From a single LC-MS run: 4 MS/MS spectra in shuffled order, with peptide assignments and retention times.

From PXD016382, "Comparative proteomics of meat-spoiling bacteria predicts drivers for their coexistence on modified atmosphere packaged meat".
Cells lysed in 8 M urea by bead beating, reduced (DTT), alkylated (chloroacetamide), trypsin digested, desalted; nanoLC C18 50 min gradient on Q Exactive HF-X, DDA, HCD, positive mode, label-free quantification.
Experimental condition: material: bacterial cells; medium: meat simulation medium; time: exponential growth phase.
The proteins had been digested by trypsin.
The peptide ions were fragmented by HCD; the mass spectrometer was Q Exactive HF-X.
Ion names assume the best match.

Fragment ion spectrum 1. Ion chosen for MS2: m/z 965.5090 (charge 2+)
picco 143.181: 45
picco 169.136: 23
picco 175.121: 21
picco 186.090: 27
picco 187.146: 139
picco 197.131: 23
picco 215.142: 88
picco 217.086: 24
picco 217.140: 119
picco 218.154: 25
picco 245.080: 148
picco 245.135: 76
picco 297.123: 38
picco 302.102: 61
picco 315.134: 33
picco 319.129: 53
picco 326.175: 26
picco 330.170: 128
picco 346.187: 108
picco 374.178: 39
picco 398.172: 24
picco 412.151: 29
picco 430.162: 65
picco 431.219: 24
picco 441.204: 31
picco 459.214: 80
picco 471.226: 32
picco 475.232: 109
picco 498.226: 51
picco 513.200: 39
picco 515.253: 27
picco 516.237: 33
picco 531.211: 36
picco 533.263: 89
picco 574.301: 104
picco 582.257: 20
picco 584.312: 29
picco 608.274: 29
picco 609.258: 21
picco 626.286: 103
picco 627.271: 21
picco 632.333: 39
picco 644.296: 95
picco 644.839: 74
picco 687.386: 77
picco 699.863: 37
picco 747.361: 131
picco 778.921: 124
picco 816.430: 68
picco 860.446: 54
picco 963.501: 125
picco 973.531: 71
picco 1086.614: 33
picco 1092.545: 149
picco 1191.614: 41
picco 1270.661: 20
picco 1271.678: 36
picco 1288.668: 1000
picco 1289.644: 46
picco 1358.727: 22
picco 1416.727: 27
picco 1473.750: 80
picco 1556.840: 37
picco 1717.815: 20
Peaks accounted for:
m/z 218.154: y2 +AK
m/z 632.333: y6
m/z 747.361: y7 +N[Deamidated]
m/z 860.446: y8 +I
m/z 973.531: y9 +L
m/z 1086.614: y10 +I
m/z 1358.727: y13 +SGQ
m/z 1556.840: y15 +PT
m/z 778.921: y15(2+)
m/z 245.135: b2 +MI
m/z 374.178: b3 +E
m/z 217.140: a2
m/z 346.187: a3
Candidates:
* MIEPTSGQILIN[Deamidated]GEDIAK (98%)
Recorded at 51.9 min

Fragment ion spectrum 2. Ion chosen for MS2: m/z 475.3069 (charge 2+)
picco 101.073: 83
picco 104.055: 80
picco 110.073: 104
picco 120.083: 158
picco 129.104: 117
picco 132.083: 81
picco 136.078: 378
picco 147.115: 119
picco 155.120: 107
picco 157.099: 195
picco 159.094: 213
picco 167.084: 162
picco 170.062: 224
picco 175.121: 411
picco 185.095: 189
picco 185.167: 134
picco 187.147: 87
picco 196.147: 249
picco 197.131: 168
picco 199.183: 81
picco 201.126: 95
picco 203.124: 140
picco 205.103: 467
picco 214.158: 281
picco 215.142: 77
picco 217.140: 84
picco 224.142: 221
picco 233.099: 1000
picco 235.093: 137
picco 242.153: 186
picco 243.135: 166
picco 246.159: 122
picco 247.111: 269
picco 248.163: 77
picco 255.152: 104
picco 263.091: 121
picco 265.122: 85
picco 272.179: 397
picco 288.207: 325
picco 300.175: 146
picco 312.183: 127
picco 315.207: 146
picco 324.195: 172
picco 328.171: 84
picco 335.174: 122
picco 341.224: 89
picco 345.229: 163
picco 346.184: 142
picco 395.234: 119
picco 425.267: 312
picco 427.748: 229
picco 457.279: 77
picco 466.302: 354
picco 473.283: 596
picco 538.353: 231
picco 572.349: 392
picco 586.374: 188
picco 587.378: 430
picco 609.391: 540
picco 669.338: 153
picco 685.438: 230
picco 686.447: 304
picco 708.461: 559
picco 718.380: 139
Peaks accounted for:
m/z 175.121: y1 +R
m/z 312.183: y2 +H
m/z 425.267: y3 +I
m/z 538.353: y4 +I
m/z 609.391: y5 +A
m/z 708.461: y6 +V
m/z 242.153: b2 +QL
m/z 341.224: b3 +V
m/z 224.142: b2-H2O
m/z 324.195: b3-NH3
m/z 395.234: b4-NH3
m/z 101.073: a1
m/z 214.158: a2
m/z 466.302: precursor-H2O(2+)
m/z 110.073: immonium H
Candidates:
* QLVAIIHR (99%)
Recorded at 41.5 min

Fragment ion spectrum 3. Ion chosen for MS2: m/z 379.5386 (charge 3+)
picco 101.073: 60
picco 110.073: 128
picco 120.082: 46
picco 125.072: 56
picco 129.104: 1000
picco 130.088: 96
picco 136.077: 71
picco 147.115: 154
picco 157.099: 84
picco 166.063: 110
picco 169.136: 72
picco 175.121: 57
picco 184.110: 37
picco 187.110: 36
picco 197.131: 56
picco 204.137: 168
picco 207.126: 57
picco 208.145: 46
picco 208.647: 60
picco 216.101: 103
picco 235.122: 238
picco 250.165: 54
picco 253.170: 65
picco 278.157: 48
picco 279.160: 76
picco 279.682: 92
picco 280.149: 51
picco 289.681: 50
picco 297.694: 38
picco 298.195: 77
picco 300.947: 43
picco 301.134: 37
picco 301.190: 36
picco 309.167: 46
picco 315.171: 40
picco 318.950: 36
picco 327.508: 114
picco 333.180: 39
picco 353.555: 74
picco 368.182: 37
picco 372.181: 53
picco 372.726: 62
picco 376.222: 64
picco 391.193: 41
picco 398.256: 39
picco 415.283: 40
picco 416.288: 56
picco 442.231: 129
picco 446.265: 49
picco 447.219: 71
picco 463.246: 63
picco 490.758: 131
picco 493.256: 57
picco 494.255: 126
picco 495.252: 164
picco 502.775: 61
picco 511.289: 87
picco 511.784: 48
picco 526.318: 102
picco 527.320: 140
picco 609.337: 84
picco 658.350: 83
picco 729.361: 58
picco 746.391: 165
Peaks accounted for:
m/z 147.115: y1 +K
m/z 204.137: y2 +G
m/z 333.180: y3 +E
m/z 446.265: y4 +L
m/z 609.337: y5 +Y
m/z 746.391: y6 +H
m/z 442.231: y7(2+) +H
m/z 490.758: y8(2+) +P
m/z 327.508: y8(3+)
m/z 157.099: b2 +GV
m/z 130.088: y1-NH3
m/z 187.110: y2-NH3
m/z 315.171: y3-H2O
m/z 729.361: y6-NH3
m/z 129.104: a2
m/z 169.136: internal VP-CO
m/z 197.131: internal VP
m/z 207.126: internal PH-CO
m/z 235.122: internal PH
m/z 301.134: internal HY
m/z 372.181: internal PHH
m/z 110.073: immonium H
m/z 136.077: immonium Y
Candidates:
* GVPHHYLEGK (99%)
Recorded at 27.0 min

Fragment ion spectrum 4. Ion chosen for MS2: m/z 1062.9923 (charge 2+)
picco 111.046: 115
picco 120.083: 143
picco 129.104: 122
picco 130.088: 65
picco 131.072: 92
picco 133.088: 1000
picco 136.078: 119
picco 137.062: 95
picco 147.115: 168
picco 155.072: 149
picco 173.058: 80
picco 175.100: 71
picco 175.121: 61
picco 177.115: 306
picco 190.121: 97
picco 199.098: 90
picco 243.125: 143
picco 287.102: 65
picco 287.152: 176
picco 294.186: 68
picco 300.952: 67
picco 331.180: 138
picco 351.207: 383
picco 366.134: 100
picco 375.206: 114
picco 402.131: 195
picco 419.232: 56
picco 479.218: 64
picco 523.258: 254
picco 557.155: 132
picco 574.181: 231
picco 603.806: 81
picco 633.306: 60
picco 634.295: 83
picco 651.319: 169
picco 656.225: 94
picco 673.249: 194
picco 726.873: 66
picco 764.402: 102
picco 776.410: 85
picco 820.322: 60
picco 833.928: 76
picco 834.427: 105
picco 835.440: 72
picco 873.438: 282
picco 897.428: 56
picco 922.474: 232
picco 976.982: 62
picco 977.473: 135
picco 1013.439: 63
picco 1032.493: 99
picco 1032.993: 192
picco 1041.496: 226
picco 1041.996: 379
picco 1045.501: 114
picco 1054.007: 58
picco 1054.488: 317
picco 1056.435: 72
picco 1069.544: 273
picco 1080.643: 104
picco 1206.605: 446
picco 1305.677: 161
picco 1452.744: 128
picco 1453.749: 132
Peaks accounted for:
m/z 147.115: y1 +K
m/z 294.186: y2 +F
m/z 351.207: y3 +G
m/z 523.258: y5 +GD
m/z 651.319: y6 +Q
m/z 764.402: y7 +I
m/z 835.440: y8 +A
m/z 922.474: y9 +S
m/z 1069.544: y10 +F
m/z 1206.605: y11 +H
m/z 603.806: y11(2+)
m/z 1305.677: y12 +V
m/z 1452.744: y13 +F
m/z 726.873: y13(2+)
m/z 776.410: y14(2+) +V
m/z 833.928: y15(2+) +D
m/z 173.058: b1 +[Carbamyl]-E
m/z 287.102: b2 +N
m/z 574.181: b5 +GDD
m/z 673.249: b6 +V
m/z 820.322: b7 +F
m/z 129.104: y1-H2O
m/z 130.088: y1-NH3
m/z 633.306: y6-H2O
m/z 634.295: y6-NH3
m/z 557.155: b5-NH3
m/z 656.225: b6-NH3
m/z 1054.488: precursor-NH3(2+)
m/z 402.131: internal NGDD
m/z 419.232: internal FSAI
m/z 120.083: immonium F
m/z 834.427: y15(2+)+i
m/z 1453.749: y13+i
Candidates:
* [Carbamyl]-ENGDDVFVHFSAIQGDGFK (90%)
Recorded at 57.8 min